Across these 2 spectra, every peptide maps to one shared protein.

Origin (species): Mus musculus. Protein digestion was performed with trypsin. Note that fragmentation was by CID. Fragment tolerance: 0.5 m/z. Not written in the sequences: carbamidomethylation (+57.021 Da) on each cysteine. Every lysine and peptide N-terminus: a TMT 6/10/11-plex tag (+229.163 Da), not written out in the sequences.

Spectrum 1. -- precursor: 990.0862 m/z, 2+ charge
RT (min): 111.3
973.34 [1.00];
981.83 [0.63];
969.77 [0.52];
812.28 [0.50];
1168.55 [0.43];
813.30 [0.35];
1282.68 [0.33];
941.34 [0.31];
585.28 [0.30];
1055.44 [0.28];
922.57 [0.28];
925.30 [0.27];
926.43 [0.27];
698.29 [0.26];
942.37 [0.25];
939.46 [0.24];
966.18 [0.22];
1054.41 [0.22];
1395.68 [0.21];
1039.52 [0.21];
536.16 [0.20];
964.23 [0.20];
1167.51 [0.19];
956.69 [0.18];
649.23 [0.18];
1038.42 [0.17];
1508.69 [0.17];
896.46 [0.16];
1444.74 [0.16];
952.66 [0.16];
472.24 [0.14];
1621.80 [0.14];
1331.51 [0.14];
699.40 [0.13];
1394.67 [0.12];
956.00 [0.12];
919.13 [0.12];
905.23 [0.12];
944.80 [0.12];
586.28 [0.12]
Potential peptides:
1) ELLLNLIEYLCK, probability 99%
What each peak is: 472.24 [b2], 536.16 [y2], 585.28 [b3], 586.28 [b3 iso1], 649.23 [y3], 698.29 [b4], 699.40 [b4 iso1], 812.28 [y4], 925.30 [b6], 941.34 [y5], 981.83 [precursor-NH3^2+], 1038.42 [b7], 1054.41 [y6], 1167.51 [y7], 1394.67 [y9]

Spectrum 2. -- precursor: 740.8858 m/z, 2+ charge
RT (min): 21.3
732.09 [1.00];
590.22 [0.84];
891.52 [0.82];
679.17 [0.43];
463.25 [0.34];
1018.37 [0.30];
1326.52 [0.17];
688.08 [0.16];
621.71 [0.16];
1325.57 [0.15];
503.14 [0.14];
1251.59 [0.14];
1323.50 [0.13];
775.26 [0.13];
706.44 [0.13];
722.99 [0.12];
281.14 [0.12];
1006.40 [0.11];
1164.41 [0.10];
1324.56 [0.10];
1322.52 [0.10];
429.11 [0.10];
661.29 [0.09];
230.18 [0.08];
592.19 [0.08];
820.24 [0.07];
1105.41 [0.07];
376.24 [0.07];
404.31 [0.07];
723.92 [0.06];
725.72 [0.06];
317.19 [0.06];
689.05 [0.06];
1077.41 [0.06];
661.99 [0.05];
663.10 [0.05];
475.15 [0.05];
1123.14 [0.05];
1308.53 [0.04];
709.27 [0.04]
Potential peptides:
1) SSADANNESK, probability 99%
What each peak is: 317.19 [b1], 404.31 [b2], 463.25 [y2], 475.15 [b3], 590.22 [b4], 592.19 [y3], 661.29 [b5], 706.44 [y4], 732.09 [precursor-H2O^2+], 775.26 [b6], 820.24 [y5], 891.52 [y6], 1006.40 [y7], 1018.37 [b8], 1105.41 [b9], 1164.41 [y9]

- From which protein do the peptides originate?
  Carboxypeptidase D (Cpd, O89001).

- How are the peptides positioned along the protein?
  ELLLNLIEYLCK (571-582), SSADANNESK (872-881).

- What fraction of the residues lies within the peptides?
  The peptides include 22 of the 1377 residues of the protein (2%).